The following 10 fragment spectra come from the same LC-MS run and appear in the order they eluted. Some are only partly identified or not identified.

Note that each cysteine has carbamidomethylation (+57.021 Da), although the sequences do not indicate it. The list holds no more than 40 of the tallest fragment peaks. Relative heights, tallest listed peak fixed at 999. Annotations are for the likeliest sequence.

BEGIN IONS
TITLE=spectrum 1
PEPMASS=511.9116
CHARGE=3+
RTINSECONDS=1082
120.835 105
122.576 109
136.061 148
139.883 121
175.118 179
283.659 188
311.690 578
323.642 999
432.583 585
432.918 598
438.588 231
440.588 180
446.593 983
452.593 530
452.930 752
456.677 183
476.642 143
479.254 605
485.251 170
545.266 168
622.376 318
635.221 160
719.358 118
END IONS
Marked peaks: none made
Sequence: none found

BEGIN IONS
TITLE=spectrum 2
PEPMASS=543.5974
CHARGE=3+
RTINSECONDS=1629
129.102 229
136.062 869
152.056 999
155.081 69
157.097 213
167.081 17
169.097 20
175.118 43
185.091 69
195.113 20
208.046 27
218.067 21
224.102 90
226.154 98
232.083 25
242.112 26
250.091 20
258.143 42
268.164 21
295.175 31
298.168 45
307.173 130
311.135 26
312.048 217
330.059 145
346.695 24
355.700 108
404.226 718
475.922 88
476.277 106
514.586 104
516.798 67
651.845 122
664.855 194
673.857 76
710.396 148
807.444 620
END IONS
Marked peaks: 175.12 -> y1 +R; 476.28 -> y4 +TLS; 307.17 -> y5++ +H; 710.40 -> y6 +P; 355.70 -> y6++; 807.44 -> y7 +P; 404.23 -> y7++; 516.80 -> y9++ +PK; 514.59 -> y14+++; 185.09 -> b2 +SP; 242.11 -> b3 +G; 298.17 -> y5-H2O++; 346.70 -> y6-H2O++; 673.86 -> y13-H3PO4++; 167.08 -> b2-H2O; 224.10 -> b3-H2O; 311.14 -> b4-H3PO4; 157.10 -> a2; 155.08 -> int PG; 195.11 -> int PP; 226.15 -> int PK
Sequence: SPGS[Phospho]TSPKPPHTLSR
Match confidence: 45%
Other possibilities: SPGSTS[Phospho]PKPPHTLSR - 40%; SPGST[Phospho]SPKPPHTLSR - 10%
The doubt is over which residue is modified.
Species: Homo sapiens

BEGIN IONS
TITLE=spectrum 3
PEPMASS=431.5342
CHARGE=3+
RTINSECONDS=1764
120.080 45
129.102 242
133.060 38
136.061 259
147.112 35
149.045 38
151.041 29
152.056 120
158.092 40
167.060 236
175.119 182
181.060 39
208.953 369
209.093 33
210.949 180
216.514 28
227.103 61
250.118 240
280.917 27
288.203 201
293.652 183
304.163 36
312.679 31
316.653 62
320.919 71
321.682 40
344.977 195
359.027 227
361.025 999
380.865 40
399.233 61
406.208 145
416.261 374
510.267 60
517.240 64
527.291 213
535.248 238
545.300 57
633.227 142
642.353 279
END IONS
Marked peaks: 175.12 -> y1 +R; 288.20 -> y2 +L; 416.26 -> y3 +Q; 545.30 -> y4 +E; 642.35 -> y5 +P; 321.68 -> y5++; 158.09 -> y1-NH3; 399.23 -> y3-NH3; 527.29 -> y4-H2O; 312.68 -> y5-H2O++; 633.23 -> b5-H2O
Sequence: ES[Phospho]PKEPEQLR
Match confidence: 99%
Other possibilities: none found
Precursor error: -0.1 ppm | Matched intensity: 27% | Termini: one end was not made by the enzyme

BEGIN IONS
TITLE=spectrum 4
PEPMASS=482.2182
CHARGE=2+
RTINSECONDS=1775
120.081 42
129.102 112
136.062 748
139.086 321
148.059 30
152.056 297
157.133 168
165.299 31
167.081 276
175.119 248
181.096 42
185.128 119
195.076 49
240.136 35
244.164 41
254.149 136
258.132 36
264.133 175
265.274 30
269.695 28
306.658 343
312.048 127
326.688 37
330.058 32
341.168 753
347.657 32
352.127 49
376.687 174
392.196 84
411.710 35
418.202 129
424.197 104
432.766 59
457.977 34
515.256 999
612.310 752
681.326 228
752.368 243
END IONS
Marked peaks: 175.12 -> y1 +R; 418.20 -> y3 +NE; 515.26 -> y4 +P; 258.13 -> y4++; 612.31 -> y5 +P; 306.66 -> y5++; 185.13 -> b2 +LA; 352.13 -> b3 +S[Phospho]; 681.33 -> y6-H3PO4; 341.17 -> y6-H3PO4++; 752.37 -> y7-H3PO4; 376.69 -> y7-H3PO4++; 254.15 -> b3-H3PO4; 157.13 -> a2
Sequence: LAS[Phospho]PPNER
Match confidence: 99%
Other possibilities: none found
Precursor error: -0.4 ppm | Matched intensity: 61% | Species: Homo sapiens | Termini: one end was not made by the enzyme

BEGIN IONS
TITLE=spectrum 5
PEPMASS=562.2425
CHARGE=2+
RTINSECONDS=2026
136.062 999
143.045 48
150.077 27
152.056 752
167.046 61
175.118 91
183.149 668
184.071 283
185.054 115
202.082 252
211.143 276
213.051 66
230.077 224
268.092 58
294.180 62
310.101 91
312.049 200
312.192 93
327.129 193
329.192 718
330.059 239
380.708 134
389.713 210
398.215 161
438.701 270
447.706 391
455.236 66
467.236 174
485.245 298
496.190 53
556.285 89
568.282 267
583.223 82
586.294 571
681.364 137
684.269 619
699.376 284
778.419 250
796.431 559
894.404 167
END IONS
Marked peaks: 175.12 -> y1 +R; 329.19 -> y3 +PG; 496.19 -> y4 +S[Phospho]; 583.22 -> y5 +S; 684.27 -> y6 +T; 894.40 -> y8 +PL; 447.71 -> y8++; 230.08 -> b2 +ND; 327.13 -> b3 +P; 398.22 -> y4-H3PO4; 485.25 -> y5-H3PO4; 586.29 -> y6-H3PO4; 699.38 -> y7-H3PO4; 796.43 -> y8-H3PO4; 438.70 -> y8-H2O++; 213.05 -> b2-NH3; 310.10 -> b3-NH3; 202.08 -> a2; 183.15 -> int PL-CO; 211.14 -> int PL; 294.18 -> int PLT-H2O; 312.19 -> int PLT
Sequence: NDPLTSS[Phospho]PGR
Match confidence: 99%
Other possibilities: none found
Precursor error: -0.2 ppm | Matched intensity: 60% | Species: Homo sapiens | Termini: one end was not made by the enzyme

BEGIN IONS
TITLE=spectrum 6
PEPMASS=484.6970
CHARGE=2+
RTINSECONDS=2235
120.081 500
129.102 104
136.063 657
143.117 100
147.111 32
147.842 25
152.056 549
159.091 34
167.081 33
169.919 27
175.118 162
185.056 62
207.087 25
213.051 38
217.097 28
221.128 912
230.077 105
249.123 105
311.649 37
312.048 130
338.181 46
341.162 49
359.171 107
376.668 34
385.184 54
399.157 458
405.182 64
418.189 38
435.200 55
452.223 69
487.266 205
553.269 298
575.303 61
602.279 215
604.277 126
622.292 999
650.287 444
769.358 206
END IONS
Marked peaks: 175.12 -> y1 +R; 338.18 -> y2 +Y; 452.22 -> y3 +N; 553.27 -> y4 +T; 249.12 -> b2 +TF; 435.20 -> y3-NH3; 622.29 -> y5-H3PO4; 311.65 -> y5-H3PO4++; 769.36 -> y6-H3PO4; 385.18 -> y6-H3PO4++; 221.13 -> a2; 120.08 -> imm F
Sequence: TFS[Phospho]TNYR
Match confidence: 99%
Other possibilities: none found
Precursor error: -0.6 ppm | Matched intensity: 48% | Species: Homo sapiens | Termini: one end was not made by the enzyme

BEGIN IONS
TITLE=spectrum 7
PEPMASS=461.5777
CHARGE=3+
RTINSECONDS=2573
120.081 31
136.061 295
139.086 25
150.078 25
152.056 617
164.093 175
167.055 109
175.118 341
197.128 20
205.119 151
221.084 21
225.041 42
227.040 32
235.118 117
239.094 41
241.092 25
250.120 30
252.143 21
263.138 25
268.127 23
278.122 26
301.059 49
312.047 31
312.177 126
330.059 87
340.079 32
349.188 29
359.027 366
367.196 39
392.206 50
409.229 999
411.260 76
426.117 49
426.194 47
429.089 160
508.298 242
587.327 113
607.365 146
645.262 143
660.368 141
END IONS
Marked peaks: 175.12 -> y1 +R; 312.18 -> y2 +H; 409.23 -> y3 +P; 205.12 -> y3++; 508.30 -> y4 +V; 607.37 -> y5 +V; 197.13 -> b2 +VP; 392.21 -> y3-NH3; 367.20 -> b4-H3PO4; 645.26 -> b6-H2O; 235.12 -> int PH; 411.26 -> int PTLV
Sequence: VPST[Phospho]PTLVVPHR
Match confidence: 50%
Other possibilities: VPS[Phospho]TPTLVVPHR - 45%
The doubt is over which residue is modified.
Species: Homo sapiens

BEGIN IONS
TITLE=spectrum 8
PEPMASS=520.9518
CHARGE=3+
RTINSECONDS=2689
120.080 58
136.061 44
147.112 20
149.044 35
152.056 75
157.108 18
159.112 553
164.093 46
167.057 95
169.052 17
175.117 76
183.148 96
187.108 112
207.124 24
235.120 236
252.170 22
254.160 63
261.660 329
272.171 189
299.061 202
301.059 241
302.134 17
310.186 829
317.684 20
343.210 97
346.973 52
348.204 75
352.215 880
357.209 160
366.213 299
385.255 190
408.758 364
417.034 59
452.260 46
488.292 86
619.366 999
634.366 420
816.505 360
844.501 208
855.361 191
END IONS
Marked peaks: 175.12 -> y1 +R; 272.17 -> y2 +P; 385.26 -> y3 +I; 261.66 -> y4++ +H; 619.37 -> y5 +P; 310.19 -> y5++; 254.16 -> b2 +RP; 452.26 -> b4 +PT; 157.11 -> y1-H2O; 634.37 -> b6-H3PO4; 317.68 -> b6-H3PO4++; 366.21 -> b7-H3PO4++; 844.50 -> b8-H3PO4; 488.29 -> prec-H3PO4+++; 207.12 -> int PH-CO; 235.12 -> int PH; 348.20 -> int IPH
Sequence: RPPTLS[Phospho]PIPHIPR
Match confidence: 99%
Other possibilities: none found
Precursor error: -0.1 ppm | Matched intensity: 52% | Species: Homo sapiens | Termini: one end was not made by the enzyme

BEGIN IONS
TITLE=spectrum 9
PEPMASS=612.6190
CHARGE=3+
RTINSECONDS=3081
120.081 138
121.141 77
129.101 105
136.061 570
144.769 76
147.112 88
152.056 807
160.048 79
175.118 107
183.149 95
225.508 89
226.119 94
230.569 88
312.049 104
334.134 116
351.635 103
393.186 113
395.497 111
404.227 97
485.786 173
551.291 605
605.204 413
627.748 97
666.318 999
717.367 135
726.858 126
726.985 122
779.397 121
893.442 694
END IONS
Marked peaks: 175.12 -> y1 +R; 404.23 -> y3 +TQ; 551.29 -> y4 +F; 666.32 -> y5 +D; 779.40 -> y6 +I; 893.44 -> y7 +N; 605.20 -> b6; 351.64 -> b7++ +P; 393.19 -> b4-H3PO4; 717.37 -> b8-H3PO4; 120.08 -> imm F
Sequence: S[Phospho]HSVGGPLQNIDFTQR
Match confidence: 75%
Other possibilities: SHS[Phospho]VGGPLQNIDFTQR - 20%
The doubt is over which residue is modified.
Species: Homo sapiens

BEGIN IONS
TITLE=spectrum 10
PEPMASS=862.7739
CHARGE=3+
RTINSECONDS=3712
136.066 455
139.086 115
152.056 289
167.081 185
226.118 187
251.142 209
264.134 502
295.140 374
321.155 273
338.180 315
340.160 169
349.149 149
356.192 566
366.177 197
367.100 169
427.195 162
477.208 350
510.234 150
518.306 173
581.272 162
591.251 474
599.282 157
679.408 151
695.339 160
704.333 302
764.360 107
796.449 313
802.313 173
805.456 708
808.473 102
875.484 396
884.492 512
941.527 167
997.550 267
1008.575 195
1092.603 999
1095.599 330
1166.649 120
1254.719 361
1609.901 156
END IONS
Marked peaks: 356.19 -> y3 +HSL; 679.41 -> y6 +PLL; 1092.60 -> y10; 1609.90 -> y15; 805.46 -> y15++; 884.49 -> y17++ +GT; 367.10 -> b3 +QAS[Phospho]; 338.18 -> y3-H2O; 796.45 -> y15-H2O++; 875.48 -> y17-H2O++; 366.18 -> b4-H3PO4; 802.31 -> b7-NH3; 226.12 -> int PQ; 340.16 -> int PQN; 518.31 -> int PGLLH
Sequence: QAS[Phospho]PQNLGTPGLLHPQTSPLLHSL
Match confidence: 90%
Other possibilities: none found
Precursor error: -0.2 ppm | Matched intensity: 46% | Species: Homo sapiens | Termini: one end was not made by the enzyme

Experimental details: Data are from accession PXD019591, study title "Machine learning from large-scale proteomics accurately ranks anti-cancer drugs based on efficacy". Source species: Homo sapiens. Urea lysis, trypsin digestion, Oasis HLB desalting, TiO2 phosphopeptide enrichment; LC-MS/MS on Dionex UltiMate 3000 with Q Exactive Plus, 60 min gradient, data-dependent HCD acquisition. Recorded for this sample: material: cancer cell line. The digestion used trypsin. Instrument | Q Exactive Plus.